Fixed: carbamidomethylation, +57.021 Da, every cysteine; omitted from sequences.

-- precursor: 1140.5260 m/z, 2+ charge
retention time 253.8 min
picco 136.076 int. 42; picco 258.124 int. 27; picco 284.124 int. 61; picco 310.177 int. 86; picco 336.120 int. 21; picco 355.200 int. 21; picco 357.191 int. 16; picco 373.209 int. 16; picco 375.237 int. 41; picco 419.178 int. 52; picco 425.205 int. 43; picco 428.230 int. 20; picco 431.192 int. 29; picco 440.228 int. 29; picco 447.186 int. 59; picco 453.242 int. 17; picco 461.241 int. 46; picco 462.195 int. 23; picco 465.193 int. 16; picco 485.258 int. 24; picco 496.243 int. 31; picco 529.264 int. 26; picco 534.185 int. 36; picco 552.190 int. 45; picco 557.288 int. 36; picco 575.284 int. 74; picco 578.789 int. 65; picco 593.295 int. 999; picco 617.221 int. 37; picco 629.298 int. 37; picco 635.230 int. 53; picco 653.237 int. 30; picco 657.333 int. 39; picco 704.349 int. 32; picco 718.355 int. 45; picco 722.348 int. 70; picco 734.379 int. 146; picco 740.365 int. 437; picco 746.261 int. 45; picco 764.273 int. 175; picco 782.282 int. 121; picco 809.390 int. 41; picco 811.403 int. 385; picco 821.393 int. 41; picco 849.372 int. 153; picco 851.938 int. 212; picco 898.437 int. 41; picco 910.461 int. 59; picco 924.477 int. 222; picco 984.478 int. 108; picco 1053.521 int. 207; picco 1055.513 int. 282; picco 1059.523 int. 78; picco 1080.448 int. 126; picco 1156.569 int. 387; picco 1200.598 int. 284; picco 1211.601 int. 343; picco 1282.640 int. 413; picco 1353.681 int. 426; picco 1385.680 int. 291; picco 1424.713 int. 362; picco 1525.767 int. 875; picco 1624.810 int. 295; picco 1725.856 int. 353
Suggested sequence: N[+0.9840]GYTDTEINAFEIAFPADYK (prob. 0.98)
Calculated monoisotopic mass: 2279.0270 Da
Precursor mass error: +4.6 ppm
Backbone bonds with an ion: 14 of 19
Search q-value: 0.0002
Protein match: Uncharacterized protein (BN1205_024160, B6KJK9)
Protein positions: 183-202
Stretches of unproven order: N1-Y3, T4-D5, N9-A10, Y19-K20
Fragment assignments:
picco 136.076 int. 42 (imm Y); picco 258.124 int. 27 (unknown); picco 284.124 int. 61 (int. PAD); picco 310.177 int. 86 (y2); picco 336.120 int. 21 (b3); picco 355.200 int. 21 (unknown); picco 357.191 int. 16 (unknown); picco 373.209 int. 16 (unknown); picco 375.237 int. 41 (unknown); picco 419.178 int. 52 (unknown); picco 425.205 int. 43 (y3); picco 428.230 int. 20 (unknown); picco 431.192 int. 29 (int. FPAD); picco 440.228 int. 29 (unknown); picco 447.186 int. 59 (int. PADY); picco 453.242 int. 17 (unknown); picco 461.241 int. 46 (int. AFEI); picco 462.195 int. 23 (unknown); picco 465.193 int. 16 (unknown); picco 485.258 int. 24 (unknown); picco 496.243 int. 31 (y4); picco 529.264 int. 26 (unknown); picco 534.185 int. 36 (b5-H2O); picco 552.190 int. 45 (b5); picco 557.288 int. 36 (unknown); picco 575.284 int. 74 (y5-H2O); picco 578.789 int. 65 (unknown); picco 593.295 int. 999 (y5); picco 617.221 int. 37 (unknown); picco 629.298 int. 37 (unknown); picco 635.230 int. 53 (b6-H2O); picco 653.237 int. 30 (b6); picco 657.333 int. 39 (unknown); picco 704.349 int. 32 (unknown); picco 718.355 int. 45 (unknown); picco 722.348 int. 70 (y6-H2O); picco 734.379 int. 146 (unknown); picco 740.365 int. 437 (y6); picco 746.261 int. 45 (unknown); picco 764.273 int. 175 (b7-H2O); picco 782.282 int. 121 (b7); picco 809.390 int. 41 (unknown); picco 811.403 int. 385 (y7); picco 821.393 int. 41 (unknown); picco 849.372 int. 153 (unknown); picco 851.938 int. 212 (unknown); picco 898.437 int. 41 (unknown); picco 910.461 int. 59 (unknown); picco 924.477 int. 222 (y8); picco 984.478 int. 108 (unknown); picco 1053.521 int. 207 (y9); picco 1055.513 int. 282 (unknown); picco 1059.523 int. 78 (unknown); picco 1080.448 int. 126 (b10); picco 1156.569 int. 387 (unknown); picco 1200.598 int. 284 (y10); picco 1211.601 int. 343 (unknown); picco 1282.640 int. 413 (unknown); picco 1353.681 int. 426 (unknown); picco 1385.680 int. 291 (y12); picco 1424.713 int. 362 (unknown); picco 1525.767 int. 875 (unknown); picco 1624.810 int. 295 (unknown); picco 1725.856 int. 353 (unknown)

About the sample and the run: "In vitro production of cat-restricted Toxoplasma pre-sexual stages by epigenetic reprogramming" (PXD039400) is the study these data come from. Species listed for the study: Homo sapiens and Toxoplasma gondii RH. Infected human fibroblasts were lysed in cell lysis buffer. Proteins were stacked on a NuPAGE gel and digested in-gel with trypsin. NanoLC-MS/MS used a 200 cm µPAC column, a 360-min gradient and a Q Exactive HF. Proteins were subjected to digestion with trypsin. Recorded on Q Exactive HF.